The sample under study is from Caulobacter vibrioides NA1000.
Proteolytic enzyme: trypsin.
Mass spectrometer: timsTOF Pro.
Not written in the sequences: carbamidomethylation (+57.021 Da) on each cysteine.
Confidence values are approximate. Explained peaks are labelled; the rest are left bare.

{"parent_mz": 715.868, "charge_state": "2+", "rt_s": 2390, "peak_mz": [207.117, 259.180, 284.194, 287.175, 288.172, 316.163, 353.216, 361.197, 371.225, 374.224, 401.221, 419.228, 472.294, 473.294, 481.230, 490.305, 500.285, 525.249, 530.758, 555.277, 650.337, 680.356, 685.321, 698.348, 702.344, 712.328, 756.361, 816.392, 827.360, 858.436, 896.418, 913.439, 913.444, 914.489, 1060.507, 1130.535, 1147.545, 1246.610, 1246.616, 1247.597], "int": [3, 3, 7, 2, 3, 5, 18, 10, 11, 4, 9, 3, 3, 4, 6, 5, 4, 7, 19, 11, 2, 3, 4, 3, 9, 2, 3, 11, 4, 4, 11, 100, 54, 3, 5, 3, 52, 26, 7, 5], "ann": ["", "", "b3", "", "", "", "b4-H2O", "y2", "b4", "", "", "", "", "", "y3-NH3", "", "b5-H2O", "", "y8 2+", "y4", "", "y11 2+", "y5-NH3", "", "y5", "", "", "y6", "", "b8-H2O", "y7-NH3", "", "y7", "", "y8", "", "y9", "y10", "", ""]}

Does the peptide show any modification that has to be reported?
No, none.

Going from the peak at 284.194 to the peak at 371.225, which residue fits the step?
Here the gap is 87.031, a match for serine (S) with its residue mass of 87.032.

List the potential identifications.
1) AIVSFPNFGHWR [near certain]

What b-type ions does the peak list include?
b3 and b4.